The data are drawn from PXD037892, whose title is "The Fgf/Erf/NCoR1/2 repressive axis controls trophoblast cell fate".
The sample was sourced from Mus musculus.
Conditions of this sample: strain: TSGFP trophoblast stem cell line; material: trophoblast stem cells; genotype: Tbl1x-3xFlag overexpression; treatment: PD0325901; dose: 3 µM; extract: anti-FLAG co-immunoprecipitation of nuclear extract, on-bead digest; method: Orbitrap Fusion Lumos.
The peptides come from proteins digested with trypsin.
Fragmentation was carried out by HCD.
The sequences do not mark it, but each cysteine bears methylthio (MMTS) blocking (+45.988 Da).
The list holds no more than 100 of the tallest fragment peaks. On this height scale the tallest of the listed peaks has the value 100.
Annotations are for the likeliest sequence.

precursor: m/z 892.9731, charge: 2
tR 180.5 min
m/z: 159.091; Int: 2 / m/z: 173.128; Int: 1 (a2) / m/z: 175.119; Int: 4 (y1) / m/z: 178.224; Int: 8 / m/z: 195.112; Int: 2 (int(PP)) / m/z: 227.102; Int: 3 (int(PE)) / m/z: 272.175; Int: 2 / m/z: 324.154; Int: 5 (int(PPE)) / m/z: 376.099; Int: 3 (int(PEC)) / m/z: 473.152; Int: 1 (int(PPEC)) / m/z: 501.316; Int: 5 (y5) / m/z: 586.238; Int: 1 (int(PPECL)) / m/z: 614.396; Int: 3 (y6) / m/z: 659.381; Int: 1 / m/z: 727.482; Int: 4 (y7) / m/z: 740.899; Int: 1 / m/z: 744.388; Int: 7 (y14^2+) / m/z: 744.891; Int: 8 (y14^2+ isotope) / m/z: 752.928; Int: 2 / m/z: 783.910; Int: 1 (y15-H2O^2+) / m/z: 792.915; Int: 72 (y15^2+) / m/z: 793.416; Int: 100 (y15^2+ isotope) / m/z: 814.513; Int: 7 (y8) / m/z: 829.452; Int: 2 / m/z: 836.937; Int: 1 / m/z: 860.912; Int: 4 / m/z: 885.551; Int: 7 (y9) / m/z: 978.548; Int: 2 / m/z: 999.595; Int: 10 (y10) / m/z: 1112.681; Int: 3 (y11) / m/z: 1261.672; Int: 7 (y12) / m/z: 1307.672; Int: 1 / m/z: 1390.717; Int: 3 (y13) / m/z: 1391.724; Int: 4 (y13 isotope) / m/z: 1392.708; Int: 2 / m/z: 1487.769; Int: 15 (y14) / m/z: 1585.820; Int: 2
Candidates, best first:
#1 LSPPECLNASLLGGVLR (prob. 99%)
Monoisotopic mass: 1783.9325 Da | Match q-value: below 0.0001